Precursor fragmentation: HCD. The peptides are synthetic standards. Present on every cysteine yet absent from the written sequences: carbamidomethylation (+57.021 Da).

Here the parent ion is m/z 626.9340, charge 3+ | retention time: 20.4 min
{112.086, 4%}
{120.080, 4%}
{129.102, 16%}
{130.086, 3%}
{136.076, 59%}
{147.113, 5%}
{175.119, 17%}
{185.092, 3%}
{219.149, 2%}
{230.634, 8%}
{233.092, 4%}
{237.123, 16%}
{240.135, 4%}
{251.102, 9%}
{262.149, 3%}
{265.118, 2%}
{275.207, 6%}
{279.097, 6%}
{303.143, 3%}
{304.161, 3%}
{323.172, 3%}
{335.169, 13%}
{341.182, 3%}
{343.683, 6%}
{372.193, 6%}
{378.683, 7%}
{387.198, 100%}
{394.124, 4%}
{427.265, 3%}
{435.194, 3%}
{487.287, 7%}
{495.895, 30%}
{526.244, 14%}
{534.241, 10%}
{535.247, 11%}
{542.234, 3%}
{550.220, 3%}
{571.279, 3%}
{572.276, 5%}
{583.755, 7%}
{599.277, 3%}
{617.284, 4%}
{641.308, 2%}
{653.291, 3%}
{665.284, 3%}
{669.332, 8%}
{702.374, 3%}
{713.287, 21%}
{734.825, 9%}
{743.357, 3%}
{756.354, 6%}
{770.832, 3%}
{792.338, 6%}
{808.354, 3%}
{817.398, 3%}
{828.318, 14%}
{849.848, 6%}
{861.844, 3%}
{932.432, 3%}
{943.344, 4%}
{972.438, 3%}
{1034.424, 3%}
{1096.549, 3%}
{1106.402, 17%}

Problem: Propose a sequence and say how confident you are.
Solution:
#1 YDDYRDYDSPERER, probability 0.98

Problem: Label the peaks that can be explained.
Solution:
- 387.198: y6++
- 136.076: immonium Y
- 495.895: y11+++
- 713.287: b5+
- 1106.402: b8+
- 175.119: y1+
- 828.318: b6+
- 526.244: y8++
- 335.169: y5-NH3++
- 534.241: y12+++
- 251.102: a2+
- 734.825: y11-NH3++
- 669.332: y5-NH3+
- 230.634: y3++
- 583.755: y9++
- 378.683: y6-NH3++
- 849.848: y13-NH3++
- 792.338: y12-NH3++
- 343.683: y5++
- 279.097: b2+
- 572.276: y4-NH3+
- 394.124: b3+
- 112.086: immonium R-NH3
- 653.291: y10-NH3++
- 185.092: internal-SP
- 304.161: y2+